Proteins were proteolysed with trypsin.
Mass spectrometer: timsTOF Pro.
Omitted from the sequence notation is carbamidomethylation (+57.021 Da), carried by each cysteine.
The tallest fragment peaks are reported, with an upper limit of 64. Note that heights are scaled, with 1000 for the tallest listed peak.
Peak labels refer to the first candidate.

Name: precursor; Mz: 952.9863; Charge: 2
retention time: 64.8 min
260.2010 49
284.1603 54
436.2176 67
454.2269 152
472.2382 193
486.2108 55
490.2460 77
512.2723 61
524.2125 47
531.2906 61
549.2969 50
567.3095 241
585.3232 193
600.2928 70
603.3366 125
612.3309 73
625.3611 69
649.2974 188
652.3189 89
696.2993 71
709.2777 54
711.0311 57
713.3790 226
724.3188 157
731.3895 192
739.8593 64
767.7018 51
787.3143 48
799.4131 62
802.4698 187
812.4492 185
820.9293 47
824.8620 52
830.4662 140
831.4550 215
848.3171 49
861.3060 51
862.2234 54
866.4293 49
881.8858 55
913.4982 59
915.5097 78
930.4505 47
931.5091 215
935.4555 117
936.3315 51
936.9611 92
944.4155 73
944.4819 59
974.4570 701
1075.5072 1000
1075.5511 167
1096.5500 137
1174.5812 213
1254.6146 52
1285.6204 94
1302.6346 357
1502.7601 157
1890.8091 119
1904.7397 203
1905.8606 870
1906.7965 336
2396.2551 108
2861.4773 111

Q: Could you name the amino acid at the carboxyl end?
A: K, lysine.

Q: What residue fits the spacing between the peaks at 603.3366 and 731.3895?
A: The spacing of 128.0529 matches glutamine (Q), whose residue mass is 128.0586.

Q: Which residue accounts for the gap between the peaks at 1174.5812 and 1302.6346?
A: gap=128.0534; residue=glutamine (Q); residue mass=128.0586

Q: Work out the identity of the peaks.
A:
| m/z | ion |
|---|---|
| 1075.5072 | y9 |
| 974.4570 | y8 |
| 1302.6346 | y11 |
| 713.3790 | b7-18 |
| 931.5091 | b9 |
| 1174.5812 | y10 |
| 472.2382 | b5-18 |
| 585.3232 | b6-18 |
| 731.3895 | b7 |
| 649.2974 | y5 |
| 802.4698 | a8 |
| 812.4492 | b8-18 |
| 1502.7601 | y13 |
| 830.4662 | b8 |
| 603.3366 | b6 |
| 1285.6204 | y11-17 |
| 490.2460 | b5 |
| 799.4131 | y14-18^2 |
| 913.4982 | b9-18 |
| 944.4819 | precursor-17^2 |
| 260.2010 | y2 |

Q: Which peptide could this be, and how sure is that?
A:
* STTLSIQVTPEVDCNIK - 0.99